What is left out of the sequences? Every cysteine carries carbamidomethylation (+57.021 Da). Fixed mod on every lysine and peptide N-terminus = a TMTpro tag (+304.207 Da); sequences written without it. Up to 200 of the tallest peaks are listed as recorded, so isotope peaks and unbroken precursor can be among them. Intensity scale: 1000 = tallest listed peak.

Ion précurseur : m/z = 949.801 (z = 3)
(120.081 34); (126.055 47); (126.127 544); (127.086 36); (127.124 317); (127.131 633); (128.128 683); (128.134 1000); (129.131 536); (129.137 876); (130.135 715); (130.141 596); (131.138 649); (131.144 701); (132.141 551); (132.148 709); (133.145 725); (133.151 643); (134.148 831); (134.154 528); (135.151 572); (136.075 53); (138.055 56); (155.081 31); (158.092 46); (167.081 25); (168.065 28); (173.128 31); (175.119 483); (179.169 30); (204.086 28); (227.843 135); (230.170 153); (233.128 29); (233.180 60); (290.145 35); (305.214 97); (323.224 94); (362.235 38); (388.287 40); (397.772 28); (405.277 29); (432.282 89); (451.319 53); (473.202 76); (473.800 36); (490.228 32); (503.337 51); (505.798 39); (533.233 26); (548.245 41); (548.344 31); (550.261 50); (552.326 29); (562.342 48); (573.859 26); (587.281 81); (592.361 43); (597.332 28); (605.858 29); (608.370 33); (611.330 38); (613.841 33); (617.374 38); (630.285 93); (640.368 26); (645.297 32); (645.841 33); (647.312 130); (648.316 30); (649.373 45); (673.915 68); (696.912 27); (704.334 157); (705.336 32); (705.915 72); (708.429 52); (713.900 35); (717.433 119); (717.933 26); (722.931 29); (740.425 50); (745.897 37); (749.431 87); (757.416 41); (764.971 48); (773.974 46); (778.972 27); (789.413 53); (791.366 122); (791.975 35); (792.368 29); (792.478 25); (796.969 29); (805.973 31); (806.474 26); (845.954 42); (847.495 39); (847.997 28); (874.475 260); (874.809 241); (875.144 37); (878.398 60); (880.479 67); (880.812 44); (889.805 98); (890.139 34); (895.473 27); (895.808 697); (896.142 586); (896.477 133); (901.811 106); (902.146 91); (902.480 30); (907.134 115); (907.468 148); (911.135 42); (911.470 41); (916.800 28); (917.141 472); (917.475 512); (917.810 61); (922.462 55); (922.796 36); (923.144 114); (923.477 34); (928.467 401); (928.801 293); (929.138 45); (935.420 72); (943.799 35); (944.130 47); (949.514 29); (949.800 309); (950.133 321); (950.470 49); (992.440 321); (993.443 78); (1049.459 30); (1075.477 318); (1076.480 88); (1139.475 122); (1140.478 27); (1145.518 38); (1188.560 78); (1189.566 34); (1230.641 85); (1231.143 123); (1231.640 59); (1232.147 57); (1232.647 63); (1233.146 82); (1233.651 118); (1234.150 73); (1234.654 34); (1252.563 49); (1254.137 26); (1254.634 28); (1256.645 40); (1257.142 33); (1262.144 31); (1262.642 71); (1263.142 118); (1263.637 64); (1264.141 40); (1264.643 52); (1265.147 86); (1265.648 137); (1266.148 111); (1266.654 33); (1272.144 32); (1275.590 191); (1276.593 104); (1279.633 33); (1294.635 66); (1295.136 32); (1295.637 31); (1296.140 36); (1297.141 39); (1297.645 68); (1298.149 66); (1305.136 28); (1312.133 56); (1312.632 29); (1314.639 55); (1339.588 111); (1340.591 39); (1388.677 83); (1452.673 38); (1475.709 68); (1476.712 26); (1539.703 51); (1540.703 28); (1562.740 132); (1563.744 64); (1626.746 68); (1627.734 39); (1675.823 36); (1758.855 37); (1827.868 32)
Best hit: GKS[Phospho]M[Oxidation]ISSLSIM[Oxidation]GGSSGPPYDR
How sure: 99%
Modifications: phosphorylation on S3, oxidation on M4 and oxidation on M11 | Formula: C105[13C]14H198N27[15N]4O42PS2 | Share of listed intensity explained: 73% | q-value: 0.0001 | Measured neutral mass: 2846.381 Da
Fragment ions: 128.134 reporter ion; 129.137 reporter ion; 134.148 reporter ion; 133.145 reporter ion; 130.135 reporter ion; 132.148 reporter ion; 131.144 reporter ion; 128.128 reporter ion; 131.138 reporter ion; 133.151 reporter ion; 127.131 reporter ion; 130.141 reporter ion; 135.151 reporter ion; 132.141 reporter ion; 126.127 reporter ion; 129.131 reporter ion; 134.154 reporter ion; 917.475 precursor-98^3+ iso1; 175.119 y1; 917.141 precursor-98^3+; 928.467 precursor-64^3+; 950.133 precursor^3+ iso1; 992.440 y10; 1075.477 y11-64; 127.124 reporter ion; 949.800 precursor^3+; 928.801 precursor-64^3+ iso1; 1275.590 y13-64; 704.334 y6; 1562.740 y16-64; 647.312 y5; 1231.143 b19-98^2+ iso1; 1139.475 y11; 791.366 y7; 1339.588 y13; 1276.593 y13-64 iso1; 305.214 cleaved tag; 630.285 y5-17; 432.282 b3-98^2+; 1076.480 y11-64 iso1; 749.431 b9-98^2+; 1230.641 b19-98^2+; 1388.677 y14-64; 993.443 y10 iso1; 1188.560 y12-64; 473.202 int(PPYD); 705.915 b8-98^2+; 935.420 y9; 1626.746 y16; 1475.709 y15-64; 1563.744 y16-64 iso1; 917.810 precursor-98^3+ iso2; 878.398 y8; 1231.640 b19-98^2+ iso2; 1232.147 b19-98^2+ iso3; 789.413 b9-18^2+; 136.075 immonium Y; 1539.703 y15; 550.261 y4; 950.470 precursor^3+ iso2; 1252.563 y12; 562.342 b5-98^2+; 944.130 precursor-18^3+ iso1; 158.092 y1-17; 649.373 b7-98^2+; 929.138 precursor-64^3+ iso2; 845.954 b10-18^2+; 1340.591 y13 iso1; 505.798 b4-98^2+; 611.330 b5^2+; 1452.673 y14; 362.235 b1; 745.897 b8-18^2+; 127.086 int(GP-28); 1675.823 y17-64; 290.145 y2; 943.799 precursor-18^3+; 1189.566 y12-64 iso1; 1279.633 b19^2+; 645.841 b6-18^2+; 705.336 y6 iso1; 155.081 int(GP); 805.973 b10-98^2+; 648.316 y5 iso1; 605.858 b6-98^2+; 792.368 y7 iso1; 397.772 b2^2+; 1540.703 y15 iso1; 1140.478 y11 iso1; 806.474 b10-98^2+ iso1; 1476.712 y15-64 iso1; 533.233 y4-17

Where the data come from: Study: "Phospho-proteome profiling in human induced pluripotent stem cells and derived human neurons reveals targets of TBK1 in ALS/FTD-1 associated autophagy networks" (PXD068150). Species sampled: Homo sapiens. Conditions of this sample: method: TMTpro 18-plex, Orbitrap HCD MS2. Proteins were subjected to digestion with trypsin. Fragment ions were generated by HCD.